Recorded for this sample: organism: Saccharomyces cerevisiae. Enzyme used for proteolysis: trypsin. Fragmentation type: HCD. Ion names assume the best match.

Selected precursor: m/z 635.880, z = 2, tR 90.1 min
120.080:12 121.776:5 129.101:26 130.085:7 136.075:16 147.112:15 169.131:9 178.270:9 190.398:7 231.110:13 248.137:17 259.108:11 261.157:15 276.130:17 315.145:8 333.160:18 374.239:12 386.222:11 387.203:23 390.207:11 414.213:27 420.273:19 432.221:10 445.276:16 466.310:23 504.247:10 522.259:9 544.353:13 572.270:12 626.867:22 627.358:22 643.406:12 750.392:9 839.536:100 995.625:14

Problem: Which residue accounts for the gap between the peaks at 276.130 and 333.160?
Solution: Gap 57.030: glycine (G), residue mass 57.021.

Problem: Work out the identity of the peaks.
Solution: {"147.112": "y1 +K", "261.157": "y2 +N", "374.239": "y3 +I", "445.276": "y4 +A", "544.353": "y5 +V", "643.406": "y6 +V", "839.536": "y8 +PV", "420.273": "y8++", "995.625": "y10 +GV", "276.130": "b2 +QF", "333.160": "b3 +G", "432.221": "b4 +V", "129.101": "y1-H2O", "130.085": "y1-NH3", "259.108": "b2-NH3", "315.145": "b3-H2O", "414.213": "b4-H2O", "248.137": "a2", "626.867": "precursor-H2O++", "627.358": "precursor-NH3++", "120.080": "immonium F"}

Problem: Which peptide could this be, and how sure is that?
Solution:
* QFGVPVVVAINK, 99%